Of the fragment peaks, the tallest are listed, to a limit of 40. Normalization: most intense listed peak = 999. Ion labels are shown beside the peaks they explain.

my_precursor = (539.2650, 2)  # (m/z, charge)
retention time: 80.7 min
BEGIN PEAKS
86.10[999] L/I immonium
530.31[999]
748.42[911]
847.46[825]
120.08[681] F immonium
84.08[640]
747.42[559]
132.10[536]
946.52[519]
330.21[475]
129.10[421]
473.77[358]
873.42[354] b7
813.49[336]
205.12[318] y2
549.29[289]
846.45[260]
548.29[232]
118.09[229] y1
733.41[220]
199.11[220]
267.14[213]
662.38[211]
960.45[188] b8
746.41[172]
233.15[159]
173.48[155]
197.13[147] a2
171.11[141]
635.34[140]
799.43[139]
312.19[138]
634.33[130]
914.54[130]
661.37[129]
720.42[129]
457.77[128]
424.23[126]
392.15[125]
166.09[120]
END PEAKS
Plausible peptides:
1. (pyro)-QLDERTFSV [low]

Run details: Source species: Homo sapiens. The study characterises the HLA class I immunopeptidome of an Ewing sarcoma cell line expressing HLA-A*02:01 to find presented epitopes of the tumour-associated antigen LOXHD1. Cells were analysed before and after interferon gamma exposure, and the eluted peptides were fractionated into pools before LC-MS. Recorded for this sample: run type: fraction series; strain: SK-N-MC expressing HLA-A*02:01; material: cells; health: Ewing sarcoma; treatment: interferon gamma; dose: 100 IU/mL; time: 24 h; extract: HLA class I peptides (bb7.2 immunoprecipitation); fraction: 8. These peptides were analyzed without prior protease digestion. For these measurements the instrument was Orbitrap Fusion and fragmentation was done by HCD.